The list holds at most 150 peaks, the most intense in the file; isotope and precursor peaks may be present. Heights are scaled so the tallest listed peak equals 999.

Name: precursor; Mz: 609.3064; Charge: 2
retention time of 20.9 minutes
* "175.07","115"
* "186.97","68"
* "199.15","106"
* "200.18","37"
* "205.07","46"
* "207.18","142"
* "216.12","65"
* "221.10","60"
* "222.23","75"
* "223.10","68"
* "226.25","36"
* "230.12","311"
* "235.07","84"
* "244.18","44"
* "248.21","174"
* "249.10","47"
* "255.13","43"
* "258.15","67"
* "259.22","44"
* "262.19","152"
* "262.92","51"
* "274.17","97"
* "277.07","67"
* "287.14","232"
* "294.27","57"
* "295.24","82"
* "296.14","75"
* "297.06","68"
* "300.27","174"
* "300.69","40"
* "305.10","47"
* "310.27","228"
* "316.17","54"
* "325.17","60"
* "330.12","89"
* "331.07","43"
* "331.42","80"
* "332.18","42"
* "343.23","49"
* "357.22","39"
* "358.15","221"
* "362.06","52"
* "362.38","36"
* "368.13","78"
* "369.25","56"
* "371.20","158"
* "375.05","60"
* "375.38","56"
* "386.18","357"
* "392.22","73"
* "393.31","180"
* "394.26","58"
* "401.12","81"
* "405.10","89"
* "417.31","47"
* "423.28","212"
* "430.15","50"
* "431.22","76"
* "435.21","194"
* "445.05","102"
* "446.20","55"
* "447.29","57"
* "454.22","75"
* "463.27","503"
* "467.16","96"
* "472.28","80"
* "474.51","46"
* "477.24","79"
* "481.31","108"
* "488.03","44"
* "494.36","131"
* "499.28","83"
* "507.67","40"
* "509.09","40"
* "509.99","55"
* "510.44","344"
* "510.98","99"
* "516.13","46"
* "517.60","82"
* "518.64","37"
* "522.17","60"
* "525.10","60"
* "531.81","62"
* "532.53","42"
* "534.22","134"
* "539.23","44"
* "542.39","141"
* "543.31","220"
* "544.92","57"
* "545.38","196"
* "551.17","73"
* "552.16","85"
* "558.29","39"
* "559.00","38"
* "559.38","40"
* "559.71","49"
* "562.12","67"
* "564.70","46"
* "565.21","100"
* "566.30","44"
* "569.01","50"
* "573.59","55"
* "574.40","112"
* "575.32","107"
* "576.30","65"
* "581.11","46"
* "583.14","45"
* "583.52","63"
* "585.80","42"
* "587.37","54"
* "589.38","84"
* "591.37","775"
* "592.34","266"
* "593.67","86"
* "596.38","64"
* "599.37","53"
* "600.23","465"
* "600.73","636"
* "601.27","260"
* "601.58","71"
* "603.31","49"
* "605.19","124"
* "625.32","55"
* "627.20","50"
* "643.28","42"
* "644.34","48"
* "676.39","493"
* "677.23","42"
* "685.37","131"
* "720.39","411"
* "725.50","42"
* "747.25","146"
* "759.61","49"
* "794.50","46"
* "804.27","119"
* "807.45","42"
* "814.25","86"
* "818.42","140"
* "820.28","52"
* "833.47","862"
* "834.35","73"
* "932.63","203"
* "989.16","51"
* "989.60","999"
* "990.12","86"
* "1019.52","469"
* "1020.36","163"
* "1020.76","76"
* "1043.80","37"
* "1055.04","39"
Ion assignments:
600.73	p-H2O^2+
676.39	y6
1019.52	y9
510.44	y9^2+
932.63	y8
1020.36	y9 isotope
542.39	b5
804.27	y7
175.07	y1
199.15	b2
274.17	y2
331.42	y3
258.15	a3
677.23	y6 isotope
Candidate sequences:
1) VVSQQTEDGVR - 99%
Modifications: none
Molecular formula: C49H84N16O20
Theoretical neutral mass: 1216.6048 Da
Precursor mass error: -5.4 ppm
Bond coverage: 7 of 10
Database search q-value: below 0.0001
Measured neutral mass: 1216.598 Da
Residues whose order the peaks leave open: T6-D8

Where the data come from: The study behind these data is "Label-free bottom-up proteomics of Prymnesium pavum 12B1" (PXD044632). This one is from Prymnesium parvum. Sample conditions: strain: 12B1; material: lyophilized cell pellet; extract: tryptic peptides (urea/SDS lysate). Proteins were proteolysed with trypsin. The instrument was Orbitrap Fusion, and the fragmentation method was CID. Fragment m/z values are accurate only to about 0.5.